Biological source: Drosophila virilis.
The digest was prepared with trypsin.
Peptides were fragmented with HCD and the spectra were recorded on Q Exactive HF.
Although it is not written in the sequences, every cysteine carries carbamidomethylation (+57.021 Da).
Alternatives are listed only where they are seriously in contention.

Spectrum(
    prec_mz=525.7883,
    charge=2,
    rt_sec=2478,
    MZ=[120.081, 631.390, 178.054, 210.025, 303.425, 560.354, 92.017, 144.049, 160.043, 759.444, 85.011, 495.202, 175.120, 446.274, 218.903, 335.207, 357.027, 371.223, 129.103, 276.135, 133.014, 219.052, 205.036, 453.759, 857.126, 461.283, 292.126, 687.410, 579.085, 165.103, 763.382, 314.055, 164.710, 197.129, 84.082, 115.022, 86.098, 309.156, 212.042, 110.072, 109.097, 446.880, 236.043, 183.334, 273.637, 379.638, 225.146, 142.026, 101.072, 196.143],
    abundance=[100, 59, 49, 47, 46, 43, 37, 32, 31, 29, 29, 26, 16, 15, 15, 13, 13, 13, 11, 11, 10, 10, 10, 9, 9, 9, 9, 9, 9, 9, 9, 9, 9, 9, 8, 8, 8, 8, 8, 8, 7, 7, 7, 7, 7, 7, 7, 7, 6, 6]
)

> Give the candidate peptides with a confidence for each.
SGFQAVTGKR (very high)

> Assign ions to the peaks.
175.120 -> y1 | 461.283 -> y4 | 560.354 -> y5 | 631.390 -> y6 | 759.444 -> y7 | 453.759 -> y8++ | 292.126 -> b3 | 371.223 -> y7-H2O++ | 84.082 -> imm K-NH3 | 101.072 -> imm Q | 120.081 -> imm F